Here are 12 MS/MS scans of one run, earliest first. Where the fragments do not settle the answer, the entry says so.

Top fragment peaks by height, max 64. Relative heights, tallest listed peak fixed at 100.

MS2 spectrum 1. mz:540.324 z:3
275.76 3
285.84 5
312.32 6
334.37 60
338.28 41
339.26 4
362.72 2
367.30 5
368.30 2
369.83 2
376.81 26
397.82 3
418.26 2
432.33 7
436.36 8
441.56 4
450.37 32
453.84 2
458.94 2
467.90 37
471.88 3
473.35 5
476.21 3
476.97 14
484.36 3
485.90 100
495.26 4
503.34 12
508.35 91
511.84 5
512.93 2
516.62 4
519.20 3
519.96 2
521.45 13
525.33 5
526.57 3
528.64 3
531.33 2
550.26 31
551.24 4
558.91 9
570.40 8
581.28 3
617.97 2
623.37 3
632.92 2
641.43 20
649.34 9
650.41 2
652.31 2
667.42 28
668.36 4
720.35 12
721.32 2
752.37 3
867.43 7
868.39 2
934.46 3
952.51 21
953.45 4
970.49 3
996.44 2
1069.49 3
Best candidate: [TMT6plex]-SSVPPPSAPPPK[TMT6plex]
Confidence: 0.99
Alternative assignments: none
Bond coverage: 6 of 11; Organism: Homo sapiens; Peptide ends: one end was not made by the enzyme; Order not fixed by the main ion series: S1-V3, P11-K12
Annotated peaks: 285.84 y3^2+ | 334.37 y4^2+ | 369.83 y5^2+ | 397.82 b6^2+ | 467.90 b8-H2O^2+ | 473.35 y2 | 476.97 b8^2+ | 503.34 b3 | 525.33 b9^2+ | 558.91 y9^2+ | 570.40 y3 | 649.34 y4-H2O | 650.41 y4-H2O iso1 | 667.42 y4 | 668.36 y4 iso1 | 952.51 b8 | 953.45 b8 iso1

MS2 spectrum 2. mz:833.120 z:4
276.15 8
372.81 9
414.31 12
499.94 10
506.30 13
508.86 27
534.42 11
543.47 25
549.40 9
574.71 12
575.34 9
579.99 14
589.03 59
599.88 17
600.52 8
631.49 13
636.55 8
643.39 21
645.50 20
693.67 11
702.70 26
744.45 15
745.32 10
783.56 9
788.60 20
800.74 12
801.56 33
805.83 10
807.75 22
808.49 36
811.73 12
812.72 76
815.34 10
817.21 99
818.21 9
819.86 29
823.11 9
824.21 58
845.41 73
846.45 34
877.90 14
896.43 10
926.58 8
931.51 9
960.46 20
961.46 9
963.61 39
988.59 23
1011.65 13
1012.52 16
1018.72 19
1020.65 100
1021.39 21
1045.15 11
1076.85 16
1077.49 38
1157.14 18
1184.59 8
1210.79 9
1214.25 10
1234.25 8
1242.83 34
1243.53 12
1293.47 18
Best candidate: [TMT6plex]-LYHTTGNC[Carbamidomethyl]INGDDC[Carbamidomethyl]M[Oxidation]FSHDPLTEETR selected as M+1
Confidence: 0.60
Alternative assignments: [TMT6plex]-LYHTTGNC[Carbamidomethyl]IN[Deamidated]GDDC[Carbamidomethyl]M[Oxidation]FSHDPLTEETR (prob. 0.35)
Deamidation and a 13C precursor both add about 1 Da.
Organism: Homo sapiens
Annotated peaks under the best match: 276.15 y2 | 372.81 b4^2+ | 506.30 b2 | 508.86 b7^2+ | 534.42 y4 | 549.40 y9^2+ | 589.03 b8^2+ | 643.39 b3 | 645.50 b9^2+ | 744.45 b4 | 788.60 b12^2+ | 819.86 y13^2+ | 845.41 y7 or b5 | 960.46 y8 | 961.46 y8 iso1 | 963.61 y16^2+ | 1018.72 b24^3+ | 1020.65 y17^2+ | 1076.85 y18^2+ | 1157.14 y19^2+ | 1184.59 y10 | 1214.25 y20^2+ | 1242.83 b19^2+ or y21^2+ | 1293.47 y22^2+

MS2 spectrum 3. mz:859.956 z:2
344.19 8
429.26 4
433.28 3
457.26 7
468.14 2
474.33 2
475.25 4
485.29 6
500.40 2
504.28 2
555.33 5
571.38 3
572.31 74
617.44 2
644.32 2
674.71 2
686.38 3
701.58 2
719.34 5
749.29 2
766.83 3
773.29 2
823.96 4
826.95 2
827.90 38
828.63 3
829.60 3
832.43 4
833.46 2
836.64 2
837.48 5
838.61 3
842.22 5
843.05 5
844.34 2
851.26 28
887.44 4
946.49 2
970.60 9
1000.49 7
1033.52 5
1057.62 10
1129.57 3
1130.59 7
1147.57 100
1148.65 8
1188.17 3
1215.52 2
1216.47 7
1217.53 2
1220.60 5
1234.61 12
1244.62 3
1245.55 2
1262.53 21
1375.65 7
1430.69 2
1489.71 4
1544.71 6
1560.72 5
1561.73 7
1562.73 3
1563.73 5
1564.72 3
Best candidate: [TMT6plex]-NLNN[Deamidated]SNLFSPVNR
Confidence: 0.98
Alternative assignments: none
Bond coverage: 11 of 12; Organism: Homo sapiens; Order not fixed by the main ion series: P10-V11
Annotated peaks: 344.19 b1 | 429.26 a2 | 457.26 b2 | 468.14 y4-NH3 | 485.29 y4 | 555.33 y5-NH3 | 571.38 b3 | 572.31 y5 | 686.38 b4 | 719.34 y6 | 773.29 b5 | 832.43 y7 | 833.46 y7 iso1 | 851.26 prec-H2O^2+ | 887.44 b6 | 946.49 y8 | 1000.49 b7 | 1033.52 y9 | 1129.57 b8-H2O | 1147.57 b8 | 1234.61 b9 | 1244.62 y11-H2O | 1262.53 y11 | 1375.65 y12 | 1430.69 b11 | 1544.71 b12

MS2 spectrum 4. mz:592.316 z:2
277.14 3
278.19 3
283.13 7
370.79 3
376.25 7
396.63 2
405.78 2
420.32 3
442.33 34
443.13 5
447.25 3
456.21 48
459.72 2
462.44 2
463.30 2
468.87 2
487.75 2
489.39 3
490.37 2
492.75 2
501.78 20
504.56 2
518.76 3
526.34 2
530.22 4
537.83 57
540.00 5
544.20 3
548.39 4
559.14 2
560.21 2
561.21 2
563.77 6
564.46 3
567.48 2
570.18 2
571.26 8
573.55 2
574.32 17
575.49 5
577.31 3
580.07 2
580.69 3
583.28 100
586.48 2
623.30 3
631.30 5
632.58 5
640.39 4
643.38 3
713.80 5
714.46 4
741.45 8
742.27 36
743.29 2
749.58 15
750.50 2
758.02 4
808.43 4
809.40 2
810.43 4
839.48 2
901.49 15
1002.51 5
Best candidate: [TMT6plex]-VIPTTC[Carbamidomethyl]TY
Confidence: 0.95
Alternative assignments: none
Bond coverage: 5 of 7; Organism: Homo sapiens; Peptide ends: one end was not made by the enzyme; Order not fixed by the main ion series: V1-I2, P3-T4
Annotated peaks: 283.13 y2 | 442.33 b2 | 443.13 y3 | 544.20 y4 | 583.28 prec-H2O^2+ | 640.39 b4 | 741.45 b5 | 742.27 y6 | 743.29 y6 iso1 | 901.49 b6 | 1002.51 b7

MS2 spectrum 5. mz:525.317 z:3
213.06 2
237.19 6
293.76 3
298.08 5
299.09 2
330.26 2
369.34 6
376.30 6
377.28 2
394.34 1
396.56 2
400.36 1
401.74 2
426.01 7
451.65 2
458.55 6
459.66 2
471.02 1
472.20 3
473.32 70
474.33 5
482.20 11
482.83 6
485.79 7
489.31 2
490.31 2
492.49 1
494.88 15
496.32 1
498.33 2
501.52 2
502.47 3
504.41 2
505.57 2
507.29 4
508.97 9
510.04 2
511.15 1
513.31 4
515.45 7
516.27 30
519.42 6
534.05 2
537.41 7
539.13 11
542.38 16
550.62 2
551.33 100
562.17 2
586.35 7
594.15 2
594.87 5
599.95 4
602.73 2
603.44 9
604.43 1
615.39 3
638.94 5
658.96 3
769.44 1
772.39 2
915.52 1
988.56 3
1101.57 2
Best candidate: K[TMT6plex]WDLSELPK[TMT6plex]
Confidence: 0.70
Alternative assignments: [TMT6plex]-KWDLSELPK[TMT6plex] (prob. 0.05)
Too few site-determining ions to place the modification firmly.
Annotated peaks under the best match: 237.19 y2^2+ | 293.76 y3^2+ | 376.30 y1 | 377.28 y1 iso1 | 458.55 y6^2+ | 473.32 y2 | 474.33 y2 iso1 | 485.79 b6-H2O^2+ | 494.88 b6^2+ | 516.27 a2 or y7^2+ | 519.42 prec-H2O^3+ | 542.38 b7-H2O^2+ | 551.33 b7^2+ | 586.35 y3 | 988.56 b6 | 1101.57 b7

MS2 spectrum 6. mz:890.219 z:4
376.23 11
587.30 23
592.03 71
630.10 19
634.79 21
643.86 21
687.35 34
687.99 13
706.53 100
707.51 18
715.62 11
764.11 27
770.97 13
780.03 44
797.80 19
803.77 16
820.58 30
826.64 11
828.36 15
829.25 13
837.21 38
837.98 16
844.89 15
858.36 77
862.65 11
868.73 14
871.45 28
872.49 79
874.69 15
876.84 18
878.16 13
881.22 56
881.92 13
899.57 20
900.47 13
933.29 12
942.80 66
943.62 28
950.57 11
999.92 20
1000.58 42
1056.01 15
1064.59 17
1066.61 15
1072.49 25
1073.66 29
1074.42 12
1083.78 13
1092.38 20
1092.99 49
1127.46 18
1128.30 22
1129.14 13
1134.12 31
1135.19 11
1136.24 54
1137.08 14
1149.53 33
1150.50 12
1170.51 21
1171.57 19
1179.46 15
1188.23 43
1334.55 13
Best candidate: [TMT6plex]-IGVFNTSGGSHSGQNSGTLN[Deamidated]GGDVINLRPNK[TMT6plex] selected as M+1
Confidence: 0.85
Alternative assignments: none
Bond coverage: 13 of 30; Organism: Homo sapiens; Order not fixed by the main ion series: G2-N5, T6-S10, G13-Q14, S16-T18, G21-D23, V24-R28, P29-N30
Annotated peaks: 376.23 y1 | 587.30 y3 | 592.03 y8^2+ | 643.86 b11^2+ | 687.35 b12^2+ | 706.53 y11^2+ | 764.11 y12^2+ | 780.03 b14^2+ | 803.77 y21^3+ | 820.58 y13^2+ | 837.21 b15^2+ | 871.45 b16-H2O^2+ or y14^2+ | 899.57 y15^2+ or y25^3+ | 933.29 y26^3+ | 942.80 y16^2+ | 950.57 b18-H2O^2+ | 999.92 y17^2+ | 1072.49 y30^3+ | 1073.66 b20^2+ | 1083.78 y7 or y19-H2O^2+ | 1092.99 y19^2+ or b21-H2O^2+ | 1136.24 y20^2+ | 1149.53 b10 | 1150.50 b10 iso1 | 1188.23 b23^2+

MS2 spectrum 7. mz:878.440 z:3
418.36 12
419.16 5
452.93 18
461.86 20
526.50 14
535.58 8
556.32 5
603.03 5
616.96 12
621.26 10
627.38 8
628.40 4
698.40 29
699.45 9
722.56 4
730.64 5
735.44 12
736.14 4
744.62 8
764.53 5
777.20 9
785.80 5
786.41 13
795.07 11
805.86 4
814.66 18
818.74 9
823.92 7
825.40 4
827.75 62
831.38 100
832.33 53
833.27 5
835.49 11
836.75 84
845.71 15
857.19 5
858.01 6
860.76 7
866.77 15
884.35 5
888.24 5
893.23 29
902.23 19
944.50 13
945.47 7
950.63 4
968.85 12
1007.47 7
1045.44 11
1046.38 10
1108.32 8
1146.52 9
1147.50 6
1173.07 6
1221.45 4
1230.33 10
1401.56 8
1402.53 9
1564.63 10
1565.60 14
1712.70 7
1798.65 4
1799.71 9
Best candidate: [TMT6plex]-VINAAHSFYN[Ammonia-loss]GTTTLPISDEDR
Confidence: 0.70
Alternative assignments: none
Annotated peaks: 418.36 b6^2+ | 452.93 b7-H2O^2+ | 461.86 b7^2+ | 535.58 b8^2+ | 556.32 b3 | 616.96 b9^2+ | 621.26 y5 | 627.38 b4 | 698.40 b5 | 699.45 b5 iso1 | 735.44 b12-H2O^2+ | 744.62 b12^2+ | 785.80 b13-H2O^2+ | 795.07 b13^2+ | 831.38 y7 | 832.33 y7 iso1 | 835.49 b6 | 836.75 b14-H2O^2+ | 845.71 b14^2+ | 893.23 b15-H2O^2+ | 902.23 b15^2+ | 944.50 y8 | 945.47 y8 iso1 | 950.63 b16^2+ | 968.85 y17^2+ | 1045.44 y9 | 1108.32 b19^2+ | 1146.52 y10 | 1147.50 y10 iso1 | 1173.07 b20^2+ | 1230.33 b21^2+ | 1401.56 y13 | 1564.63 y14 | 1798.65 y16

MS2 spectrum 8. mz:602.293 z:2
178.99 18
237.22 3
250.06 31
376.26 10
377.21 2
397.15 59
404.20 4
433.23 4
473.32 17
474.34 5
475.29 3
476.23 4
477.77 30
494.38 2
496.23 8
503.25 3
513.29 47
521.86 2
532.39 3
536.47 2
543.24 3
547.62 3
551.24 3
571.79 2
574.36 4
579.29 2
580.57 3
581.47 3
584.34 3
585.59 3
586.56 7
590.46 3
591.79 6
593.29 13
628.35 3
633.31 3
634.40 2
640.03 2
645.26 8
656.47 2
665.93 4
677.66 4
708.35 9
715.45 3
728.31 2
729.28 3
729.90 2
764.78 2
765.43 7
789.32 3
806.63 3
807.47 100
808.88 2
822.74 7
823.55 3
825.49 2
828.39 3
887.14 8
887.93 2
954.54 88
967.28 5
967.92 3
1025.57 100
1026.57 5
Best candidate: [TMT6plex]-M[Oxidation]VMTVFAC[Carbamidomethyl]
Confidence: 0.98
Alternative assignments: none
Bond coverage: 6 of 7; Peptide ends: one end was not made by the enzyme; Order not fixed by the main ion series: M3-T4
Annotated peaks: 178.99 y1 | 250.06 y2 | 377.21 b1 | 397.15 y3 | 476.23 b2 | 496.23 y4 | 593.29 prec-H2O^2+ | 708.35 b4 | 728.31 y6 | 789.32 b5-H2O | 807.47 b5 | 954.54 b6 | 1025.57 b7 | 1026.57 b7 iso1

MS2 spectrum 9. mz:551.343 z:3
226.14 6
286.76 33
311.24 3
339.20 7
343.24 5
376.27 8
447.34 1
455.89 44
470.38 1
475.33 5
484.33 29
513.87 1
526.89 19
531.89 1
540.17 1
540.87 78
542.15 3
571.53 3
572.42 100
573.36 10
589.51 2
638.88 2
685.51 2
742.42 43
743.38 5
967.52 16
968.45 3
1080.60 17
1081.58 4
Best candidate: unassigned

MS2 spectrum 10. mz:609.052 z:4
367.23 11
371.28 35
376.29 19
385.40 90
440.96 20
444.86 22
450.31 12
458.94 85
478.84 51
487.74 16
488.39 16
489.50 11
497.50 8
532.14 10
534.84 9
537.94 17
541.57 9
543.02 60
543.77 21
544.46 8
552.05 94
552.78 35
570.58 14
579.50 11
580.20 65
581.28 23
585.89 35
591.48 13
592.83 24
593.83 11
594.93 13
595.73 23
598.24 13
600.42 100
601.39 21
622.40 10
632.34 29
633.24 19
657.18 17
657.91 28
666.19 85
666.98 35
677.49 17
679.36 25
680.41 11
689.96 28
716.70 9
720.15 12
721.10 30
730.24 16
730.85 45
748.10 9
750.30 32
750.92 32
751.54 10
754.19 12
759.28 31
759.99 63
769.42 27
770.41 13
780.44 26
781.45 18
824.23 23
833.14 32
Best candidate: [TMT6plex]-TWDHFWLN[Deamidated]EGHTVYLER
Confidence: 0.45
Alternative assignments: none
Annotated peaks: 385.40 b4^2+ | 458.94 b5^2+ | 487.74 y8^2+ | 552.78 y9^2+ | 580.20 y4 | 581.28 y4 iso1 | 585.89 b12^3+ | 632.34 b3 | 666.19 b8^2+ or y11^2+ | 679.36 y5 | 680.41 y5 iso1 | 759.28 y12^2+ or b10^2+ | 769.42 b4 | 770.41 b4 iso1 | 780.44 y6 | 833.14 y13^2+

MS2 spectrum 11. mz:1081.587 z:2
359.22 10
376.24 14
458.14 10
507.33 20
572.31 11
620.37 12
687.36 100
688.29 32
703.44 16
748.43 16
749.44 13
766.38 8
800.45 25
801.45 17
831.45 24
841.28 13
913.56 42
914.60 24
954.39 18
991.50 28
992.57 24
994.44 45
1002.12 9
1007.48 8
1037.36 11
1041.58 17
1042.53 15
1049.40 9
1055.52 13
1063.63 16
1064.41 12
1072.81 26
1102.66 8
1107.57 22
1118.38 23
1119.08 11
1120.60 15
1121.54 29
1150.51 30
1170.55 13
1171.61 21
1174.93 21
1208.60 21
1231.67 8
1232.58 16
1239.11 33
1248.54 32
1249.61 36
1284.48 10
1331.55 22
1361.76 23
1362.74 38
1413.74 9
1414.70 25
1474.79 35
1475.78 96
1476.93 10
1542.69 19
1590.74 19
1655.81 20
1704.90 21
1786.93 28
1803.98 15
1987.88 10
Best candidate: [TMT6plex]-EVNDLLQENEQ[Deamidated]LMK[TMT6plex]
Confidence: 0.55
Alternative assignments: [TMT6plex]-EVNDLLQENEQLMK[TMT6plex] selected as M+1 (prob. 0.15); [TMT6plex]-EVNDLLQ[Deamidated]ENEQLMK[TMT6plex] (prob. 0.15)
Deamidation and a 13C precursor both add about 1 Da.
Organism: Homo sapiens
Annotated peaks under the best match: 359.22 b1 | 376.24 y1 | 507.33 y2 | 572.31 b3 | 620.37 y3 | 687.36 b4 | 688.29 b4 iso1 | 749.44 y4 | 800.45 b5 | 913.56 b6 | 914.60 b6 iso1 | 992.57 y6 | 1041.58 b7 | 1072.81 prec-H2O^2+ | 1121.54 y7 | 1170.55 b8 | 1231.67 y8-H2O | 1232.58 y8-NH3 | 1249.61 y8 | 1362.74 y9 | 1413.74 b10 | 1475.78 y10 | 1476.93 y10 iso1 | 1542.69 b11 | 1590.74 y11 | 1655.81 b12 | 1704.90 y12 | 1786.93 b13 | 1803.98 y13

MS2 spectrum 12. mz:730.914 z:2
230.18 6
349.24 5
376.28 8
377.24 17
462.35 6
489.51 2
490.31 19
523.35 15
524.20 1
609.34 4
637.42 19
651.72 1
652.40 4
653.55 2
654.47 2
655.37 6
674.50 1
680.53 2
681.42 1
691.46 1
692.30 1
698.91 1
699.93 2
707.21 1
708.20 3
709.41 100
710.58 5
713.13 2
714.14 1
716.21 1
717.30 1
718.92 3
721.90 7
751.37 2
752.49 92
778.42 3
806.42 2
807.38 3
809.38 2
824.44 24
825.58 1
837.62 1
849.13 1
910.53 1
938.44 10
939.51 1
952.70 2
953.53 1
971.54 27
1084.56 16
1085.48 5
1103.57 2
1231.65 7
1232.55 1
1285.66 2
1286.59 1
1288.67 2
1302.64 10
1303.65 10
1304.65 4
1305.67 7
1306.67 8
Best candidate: [TMT6plex]-FIFN[Deamidated]GEFK[TMT6plex]
Confidence: 0.99
Alternative assignments: none
Bond coverage: 7 of 7; Organism: Homo sapiens; Order not fixed by the main ion series: none
Annotated peaks: 349.24 a1 | 376.28 y1 | 377.24 b1 | 462.35 a2 | 490.31 b2 | 523.35 y2 | 524.20 y2 iso1 | 609.34 a3 | 637.42 b3 | 652.40 y3 | 653.55 y3 iso1 | 709.41 y4 | 710.58 y4 iso1 | 721.90 prec-H2O^2+ | 752.49 b4 | 806.42 y5-H2O | 807.38 y5-NH3 | 824.44 y5 | 825.58 y5 iso1 | 938.44 b6 | 939.51 b6 iso1 | 971.54 y6 | 1084.56 y7

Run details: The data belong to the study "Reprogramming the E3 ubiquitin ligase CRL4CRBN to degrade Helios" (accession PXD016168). The sample comes from Homo sapiens. Sample details: run type: fraction series; strain: Jurkat; material: cells; health: T-cell acute lymphoblastic leukemia cell line; time: 4 hours; tmt channels: vehicle (DMSO) x3, ALV1 1 µM, ALV2 1 µM; fraction: 5. Enzymatic digestion was performed using trypsin. Acquired on Orbitrap Fusion Lumos with CID. Fragment tolerance: 0.5 m/z.